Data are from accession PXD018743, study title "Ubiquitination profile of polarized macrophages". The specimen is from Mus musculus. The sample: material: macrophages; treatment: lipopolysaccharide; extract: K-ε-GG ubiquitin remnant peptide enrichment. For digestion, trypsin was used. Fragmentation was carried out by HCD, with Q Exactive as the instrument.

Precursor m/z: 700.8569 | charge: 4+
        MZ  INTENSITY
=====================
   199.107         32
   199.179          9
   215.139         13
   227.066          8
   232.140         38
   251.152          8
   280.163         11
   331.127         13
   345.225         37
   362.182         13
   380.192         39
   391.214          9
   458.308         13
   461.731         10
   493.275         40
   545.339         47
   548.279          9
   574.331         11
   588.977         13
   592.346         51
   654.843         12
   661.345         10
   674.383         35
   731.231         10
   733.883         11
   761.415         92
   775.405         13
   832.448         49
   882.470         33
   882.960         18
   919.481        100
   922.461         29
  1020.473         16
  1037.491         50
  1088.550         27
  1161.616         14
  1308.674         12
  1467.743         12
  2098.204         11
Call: EIHLVSNEDPTVASFK[GG]SASESILGR - 99%
Molecular formula: C120H194N34O43 | Monoisotopic mass: 2799.4039 Da | Matched intensity: 85% | Cleavages seen: 16 of 24 | Protein match: Protein mono-ADP-ribosyltransferase PARP9 (Parp9, Q8CAS9) | Position in protein: 276-300 | Taxon: Mus musculus
Fragment ions:
int. PT 199.107
a2 215.139
y2 232.140
int. IH 251.152
y3 345.225
b3-H2O 362.182
b3 380.192
y4 458.308
b8^2 461.731
b4 493.275
y5 545.339
int. ASFK[GG] 548.279
b5-H2O 574.331
b5 592.346
y11^2 654.843
y6 674.383
y13^2 733.883
y7 761.415
b7-H2O 775.405
y8 832.448
y16^2 882.470
y9 919.481
b8 922.461
b9-NH3 1020.473
b9 1037.491
y10 1161.616
y11 1308.674